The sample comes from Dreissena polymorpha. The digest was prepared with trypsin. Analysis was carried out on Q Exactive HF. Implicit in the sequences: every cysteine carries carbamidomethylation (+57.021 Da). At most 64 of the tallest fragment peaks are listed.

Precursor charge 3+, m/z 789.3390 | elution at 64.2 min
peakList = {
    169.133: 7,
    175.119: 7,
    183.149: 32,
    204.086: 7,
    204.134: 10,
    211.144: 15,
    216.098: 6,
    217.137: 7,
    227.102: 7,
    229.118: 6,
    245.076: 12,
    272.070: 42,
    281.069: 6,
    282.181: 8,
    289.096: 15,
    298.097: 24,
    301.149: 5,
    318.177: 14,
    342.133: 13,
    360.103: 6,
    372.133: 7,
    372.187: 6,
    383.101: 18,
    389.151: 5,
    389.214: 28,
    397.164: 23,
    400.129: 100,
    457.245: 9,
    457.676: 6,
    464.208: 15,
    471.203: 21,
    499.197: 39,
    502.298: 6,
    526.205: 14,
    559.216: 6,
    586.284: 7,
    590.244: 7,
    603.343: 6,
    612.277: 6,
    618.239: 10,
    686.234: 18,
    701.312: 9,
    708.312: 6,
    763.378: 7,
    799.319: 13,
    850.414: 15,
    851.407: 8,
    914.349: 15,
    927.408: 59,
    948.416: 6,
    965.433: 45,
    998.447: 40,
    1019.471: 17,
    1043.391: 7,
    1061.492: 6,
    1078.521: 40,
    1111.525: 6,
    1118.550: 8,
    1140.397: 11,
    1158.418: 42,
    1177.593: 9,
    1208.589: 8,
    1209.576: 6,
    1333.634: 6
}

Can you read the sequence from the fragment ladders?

At charge 3+, a precursor m/z of 789.3390 gives a neutral mass of 2364.995 Da.

y ions read from the C-terminal end; the starting point is water plus a proton (19.018):
y? 457.245: +438.227 = residues not identified by this step
y? 586.284: +129.039 = E
y? 701.312: +115.028 = D
y? 927.408: +226.096 = a gap that may be E + P (this step gives no order)
y? 998.447: +71.039 = A
y? 1111.525: +113.078 = L/I
y? 1208.589: +97.064 = P
From the final y ion to the full peptide (MH+): 1157.41 = residues not identified by this step

b series from the N-terminal end, starting value H+ (1.007):
b2 298.097: +297.090 = a gap that may be C(+57.02) + H (this step gives no order)
b3 397.164: +99.067 = V
b4 526.205: +129.041 = E
b5 686.234: +160.029 = C(+57.02)
b6 799.319: +113.085 = L/I
b7 914.349: +115.030 = D
b8 1043.391: +129.042 = E
b9 1158.418: +115.027 = D

Putting the steps together: {297.090}VECLDEDPLA{226.096}DE{438.227}. This is not a full sequence. Read L as L or I.

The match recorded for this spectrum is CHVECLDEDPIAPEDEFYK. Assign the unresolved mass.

C[Carbamidomethyl]H accounts for the 297.090 gap (calc. 297.090).
PE accounts for the 226.096 gap (calc. 226.095).
FYK accounts for the 438.227 gap (calc. 438.227).
The peptide's calculated mass is 2364.988 Da.

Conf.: 99%
Peak annotations: 457.245 y(3), 586.284 y(4), 701.312 y(5), 927.408 y(7), 464.208 y(7)^2, 998.447 y(8), 1111.525 y(9), 1208.589 y(10), 298.097 b(2), 397.164 b(3), 526.205 b(4), 686.234 b(5), 799.319 b(6), 914.349 b(7), 457.676 b(7)^2, 1043.391 b(8), 1158.418 b(9), 1140.397 b(9)-18, 282.181 PIA internal, 360.103 DED internal, 389.151 VEC internal, 618.239 PEDEF internal